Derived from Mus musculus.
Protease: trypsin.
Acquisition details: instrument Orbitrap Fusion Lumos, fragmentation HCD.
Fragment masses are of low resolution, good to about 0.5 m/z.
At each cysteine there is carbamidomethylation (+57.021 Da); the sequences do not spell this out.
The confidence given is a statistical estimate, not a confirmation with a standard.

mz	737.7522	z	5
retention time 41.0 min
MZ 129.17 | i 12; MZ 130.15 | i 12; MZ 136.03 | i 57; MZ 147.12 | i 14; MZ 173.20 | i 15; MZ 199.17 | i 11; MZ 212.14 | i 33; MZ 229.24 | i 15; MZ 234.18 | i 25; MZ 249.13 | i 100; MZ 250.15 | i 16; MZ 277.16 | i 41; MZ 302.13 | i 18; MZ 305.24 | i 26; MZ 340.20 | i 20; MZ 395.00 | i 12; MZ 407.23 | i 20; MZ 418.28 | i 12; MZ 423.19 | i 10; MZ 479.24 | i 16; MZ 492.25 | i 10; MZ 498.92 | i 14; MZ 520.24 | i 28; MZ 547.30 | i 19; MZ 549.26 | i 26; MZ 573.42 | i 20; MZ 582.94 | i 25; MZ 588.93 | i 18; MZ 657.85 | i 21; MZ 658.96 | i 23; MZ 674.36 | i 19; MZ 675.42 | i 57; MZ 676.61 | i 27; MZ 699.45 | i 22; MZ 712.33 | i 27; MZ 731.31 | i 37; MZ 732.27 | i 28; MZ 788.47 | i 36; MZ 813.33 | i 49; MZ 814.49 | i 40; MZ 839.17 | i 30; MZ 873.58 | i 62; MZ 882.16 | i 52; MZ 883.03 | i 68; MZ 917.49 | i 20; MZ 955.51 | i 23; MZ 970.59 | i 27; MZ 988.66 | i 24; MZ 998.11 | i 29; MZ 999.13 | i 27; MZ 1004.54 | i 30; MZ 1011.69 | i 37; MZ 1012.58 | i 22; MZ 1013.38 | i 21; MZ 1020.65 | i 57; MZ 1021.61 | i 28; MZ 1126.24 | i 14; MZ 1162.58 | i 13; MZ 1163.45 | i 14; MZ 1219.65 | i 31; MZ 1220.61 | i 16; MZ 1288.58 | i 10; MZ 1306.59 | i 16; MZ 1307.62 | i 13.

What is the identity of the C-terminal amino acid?
Lysine (K).

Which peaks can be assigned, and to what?
- 129.17: y1-H2O
- 136.03: immonium Y
- 147.12: y1
- 234.18: y2
- 249.13: a2
- 277.16: b2
- 305.24: y3
- 395.00: y7^2
- 418.28: y4
- 547.30: y5
- 573.42: b5
- 675.42: y6
- 676.61: y6+i
- 788.47: y7
- 917.49: y8
- 988.66: y20^2
- 1004.54: y9
- 1011.69: b18-H2O^2
- 1020.65: b18^2
- 1126.24: b20^2
- 1162.58: y11
- 1219.65: y12
- 1220.61: y12+i
- 1306.59: y13
- 1307.62: y13+i

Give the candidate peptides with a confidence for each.
LYPQAQHSHYPHYSASATPNQSGGTSEIQELASK
P(correct): 99%
Close rivals: none close